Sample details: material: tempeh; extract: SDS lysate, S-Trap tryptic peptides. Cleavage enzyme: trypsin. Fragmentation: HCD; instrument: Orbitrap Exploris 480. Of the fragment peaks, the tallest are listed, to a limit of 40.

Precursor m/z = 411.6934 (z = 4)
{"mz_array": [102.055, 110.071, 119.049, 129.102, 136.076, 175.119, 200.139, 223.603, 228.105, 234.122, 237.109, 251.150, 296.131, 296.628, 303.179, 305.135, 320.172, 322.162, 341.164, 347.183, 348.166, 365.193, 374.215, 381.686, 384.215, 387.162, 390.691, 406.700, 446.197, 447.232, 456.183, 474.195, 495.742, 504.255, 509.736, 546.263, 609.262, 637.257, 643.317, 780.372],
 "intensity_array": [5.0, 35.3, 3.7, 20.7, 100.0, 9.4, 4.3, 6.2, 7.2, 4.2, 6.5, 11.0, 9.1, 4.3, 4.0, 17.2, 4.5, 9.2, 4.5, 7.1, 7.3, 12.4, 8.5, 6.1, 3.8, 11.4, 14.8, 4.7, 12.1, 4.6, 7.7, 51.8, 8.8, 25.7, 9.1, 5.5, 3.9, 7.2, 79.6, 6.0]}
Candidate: DRDSYNLHPGDAQR [99%]
Elemental formula: C67H102N24O25
Calculated mass: 1642.7448 Da
Matched intensity: 77%
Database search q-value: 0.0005
Residues whose order the peaks leave open: D1-D3, G10-D11
Assignments: 136.076 (imm Y), 643.317 (y6), 474.195 (b4), 110.071 (imm H), 504.255 (y9++), 390.691 (y7++), 365.193 (int. NLH), 446.197 (a4), 387.162 (b3), 251.150 (int. LH), 175.119 (y1), 322.162 (y6++), 495.742 (y9-NH3++), 374.215 (y3), 456.183 (b4-H2O), 637.257 (b5), 381.686 (y7-H2O++), 780.372 (y7), 546.263 (y5), 447.232 (y8++), 303.179 (y2), 609.262 (a5)